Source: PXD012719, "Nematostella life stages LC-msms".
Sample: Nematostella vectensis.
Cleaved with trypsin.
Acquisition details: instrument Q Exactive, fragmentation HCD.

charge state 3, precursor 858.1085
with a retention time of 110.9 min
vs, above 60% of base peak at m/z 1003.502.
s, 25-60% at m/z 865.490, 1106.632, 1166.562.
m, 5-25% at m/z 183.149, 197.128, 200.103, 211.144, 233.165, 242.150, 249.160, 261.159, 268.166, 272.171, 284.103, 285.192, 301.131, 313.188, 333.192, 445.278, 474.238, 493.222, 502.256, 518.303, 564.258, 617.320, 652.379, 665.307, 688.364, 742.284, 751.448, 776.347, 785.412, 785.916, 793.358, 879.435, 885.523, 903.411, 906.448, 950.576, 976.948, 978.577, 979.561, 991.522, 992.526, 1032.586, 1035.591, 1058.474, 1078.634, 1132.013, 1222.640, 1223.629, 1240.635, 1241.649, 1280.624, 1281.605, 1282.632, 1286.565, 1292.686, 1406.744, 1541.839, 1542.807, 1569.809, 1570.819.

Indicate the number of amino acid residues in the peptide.
Residue count: 23.

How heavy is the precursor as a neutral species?
It comes to 2571.304 Da, via (m/z − 1.00728) × 3.

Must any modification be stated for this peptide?
Yes, the peptide has carbamidomethylation on C21.

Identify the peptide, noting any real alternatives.
REPLGVVGGIGAWNYPIQTAC[Carbamidomethyl]WK, probability 99%

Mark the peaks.
183.149  int(PL-28)
211.144  int(PL)
242.150  int(IQ)
268.166  int(PLG)
301.131  int(WN)
313.188  int(GVVG)
333.192  y2
493.222  y3
502.256  y8(2+)
518.303  b11(2+)
564.258  y4
652.379  b6
665.307  y5
751.448  b7
776.347  y6-17
785.412  b15(2+)
785.916  b15(2+) 13C
793.358  y6
865.490  b9
906.448  y7
950.576  a10
978.577  b10
1003.502  y8
1035.591  b11
1078.634  a12
1106.632  b12
1166.562  y9
1280.624  y10
1406.744  b14
1569.809  b15
1570.819  b15 13C

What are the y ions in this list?
y2, y3, y4, y5, y6, y7, y8, y9 and y10.

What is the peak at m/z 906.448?
It is y7 at m/z 906.448: the last 7 residues (IQTACWK), charge 1+.

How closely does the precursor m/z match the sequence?
Theoretical m/z = 858.1092, thus error = -0.8 ppm.

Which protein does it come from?
Aldehyde dehydrogenase domain-containing protein (NEMVEDRAFT_v1g192075, A7SPJ4), residues 116 to 138.